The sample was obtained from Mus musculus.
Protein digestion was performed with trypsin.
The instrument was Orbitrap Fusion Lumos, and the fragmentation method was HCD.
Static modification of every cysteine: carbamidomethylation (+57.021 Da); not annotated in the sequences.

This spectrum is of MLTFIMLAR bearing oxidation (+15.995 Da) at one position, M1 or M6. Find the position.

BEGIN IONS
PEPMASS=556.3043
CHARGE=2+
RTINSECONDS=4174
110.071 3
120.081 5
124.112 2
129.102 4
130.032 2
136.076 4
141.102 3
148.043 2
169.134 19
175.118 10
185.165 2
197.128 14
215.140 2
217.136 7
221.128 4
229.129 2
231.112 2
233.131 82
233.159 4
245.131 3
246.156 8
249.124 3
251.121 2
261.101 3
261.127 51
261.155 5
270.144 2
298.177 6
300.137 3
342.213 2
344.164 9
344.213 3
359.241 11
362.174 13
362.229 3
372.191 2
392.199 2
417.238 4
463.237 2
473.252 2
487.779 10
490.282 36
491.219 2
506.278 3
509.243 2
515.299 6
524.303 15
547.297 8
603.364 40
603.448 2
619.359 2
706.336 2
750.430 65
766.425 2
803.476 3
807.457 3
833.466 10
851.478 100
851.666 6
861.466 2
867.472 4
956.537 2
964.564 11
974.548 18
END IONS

Position of the modification: M1. Written out: M(+15.99)LTFIMLAR. What is seen for b2 at 261.127, y6 at 750.430 and y7 at 851.478 fits M1 and does not fit M6.

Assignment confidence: 99%
Annotation: 120.081 immonium F, 175.118 y1, 197.128 b2-CH4SO, 215.140 internal-LT, 217.136 internal-IM-CO, 221.128 internal-TF-CO, 229.129 y2-NH3, 231.112 internal-TF-H2O, 233.131 a2, 245.131 internal-IM, 246.156 y2, 249.124 internal-TF, 261.127 b2, 298.177 b3-CH4SO, 342.213 y3-NH3, 344.164 b3-H2O, 359.241 y3, 362.174 b3, 392.199 internal-FIM, 417.238 y7-H2O 2+, 473.252 y4-NH3, 490.282 y4, 509.243 b4, 524.303 prec-CH4SO 2+, 547.297 prec-H2O 2+, 603.364 y5, 750.430 y6, 833.466 y7-H2O, 851.478 y7, 964.564 y8